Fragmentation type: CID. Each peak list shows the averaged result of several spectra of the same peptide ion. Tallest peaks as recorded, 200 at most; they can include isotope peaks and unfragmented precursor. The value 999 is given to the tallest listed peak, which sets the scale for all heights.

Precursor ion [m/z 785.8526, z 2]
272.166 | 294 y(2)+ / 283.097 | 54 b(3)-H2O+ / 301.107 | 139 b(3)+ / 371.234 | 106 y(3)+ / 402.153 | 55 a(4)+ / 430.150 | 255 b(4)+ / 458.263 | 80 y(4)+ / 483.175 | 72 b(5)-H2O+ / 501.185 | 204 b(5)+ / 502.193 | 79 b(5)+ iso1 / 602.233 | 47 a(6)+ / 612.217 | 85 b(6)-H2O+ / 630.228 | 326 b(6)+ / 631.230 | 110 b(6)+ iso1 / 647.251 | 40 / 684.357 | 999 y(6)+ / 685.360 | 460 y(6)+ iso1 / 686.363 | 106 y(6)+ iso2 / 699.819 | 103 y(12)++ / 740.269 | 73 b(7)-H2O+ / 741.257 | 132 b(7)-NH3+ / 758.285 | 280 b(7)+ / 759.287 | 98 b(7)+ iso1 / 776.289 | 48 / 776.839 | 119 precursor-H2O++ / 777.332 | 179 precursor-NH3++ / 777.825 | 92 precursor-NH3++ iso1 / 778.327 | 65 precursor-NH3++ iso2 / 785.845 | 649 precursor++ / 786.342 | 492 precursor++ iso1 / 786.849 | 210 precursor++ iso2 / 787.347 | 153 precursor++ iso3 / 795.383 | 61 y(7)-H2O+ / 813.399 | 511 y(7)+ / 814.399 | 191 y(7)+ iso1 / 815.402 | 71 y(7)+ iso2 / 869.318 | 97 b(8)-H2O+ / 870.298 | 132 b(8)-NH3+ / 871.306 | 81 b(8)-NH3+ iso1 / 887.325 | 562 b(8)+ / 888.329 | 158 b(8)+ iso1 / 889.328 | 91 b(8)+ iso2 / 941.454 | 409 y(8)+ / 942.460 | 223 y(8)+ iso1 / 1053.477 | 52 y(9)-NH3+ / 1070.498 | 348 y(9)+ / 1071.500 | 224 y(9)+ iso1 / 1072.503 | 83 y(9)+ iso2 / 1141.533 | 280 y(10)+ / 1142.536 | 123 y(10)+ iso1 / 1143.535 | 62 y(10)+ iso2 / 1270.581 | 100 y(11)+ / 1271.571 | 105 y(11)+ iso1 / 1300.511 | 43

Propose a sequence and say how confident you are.
DGQEAEQEPESVPR
Confidence in the match: 0.99